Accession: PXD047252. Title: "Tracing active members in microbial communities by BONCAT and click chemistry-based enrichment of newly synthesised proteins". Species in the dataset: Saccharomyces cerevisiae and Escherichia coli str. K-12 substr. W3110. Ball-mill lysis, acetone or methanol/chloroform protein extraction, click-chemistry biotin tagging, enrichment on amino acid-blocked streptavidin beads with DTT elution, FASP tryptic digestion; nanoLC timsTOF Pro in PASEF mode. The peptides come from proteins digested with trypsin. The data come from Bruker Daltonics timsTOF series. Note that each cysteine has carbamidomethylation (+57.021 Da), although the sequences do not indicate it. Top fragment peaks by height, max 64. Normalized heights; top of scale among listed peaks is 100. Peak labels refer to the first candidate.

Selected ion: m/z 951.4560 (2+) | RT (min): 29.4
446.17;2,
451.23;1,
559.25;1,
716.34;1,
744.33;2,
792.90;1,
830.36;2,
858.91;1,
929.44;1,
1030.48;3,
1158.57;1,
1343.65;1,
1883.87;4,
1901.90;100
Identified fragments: 451.23 is y3 +FER | 830.36 is y6 +TYD | 929.44 is y7 +V | 1030.48 is y8 +T | 1158.57 is y9 +K | 1343.65 is y11 +NA | 792.90 is y14^2 +GAI | 446.17 is b5 | 559.25 is b6 +I | 744.33 is b8 +NA | 716.34 is a8 | 1901.90 is parent
Best match: GMEGAINAKTVTYDFER (confidence 0.90)
PTMs: none
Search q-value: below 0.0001
Protein match: Isocitrate dehydrogenase [NADP] (icd, P08200)
Protein positions: 379-395
Taxon: Escherichia coli
Measured neutral mass: 1900.897 Da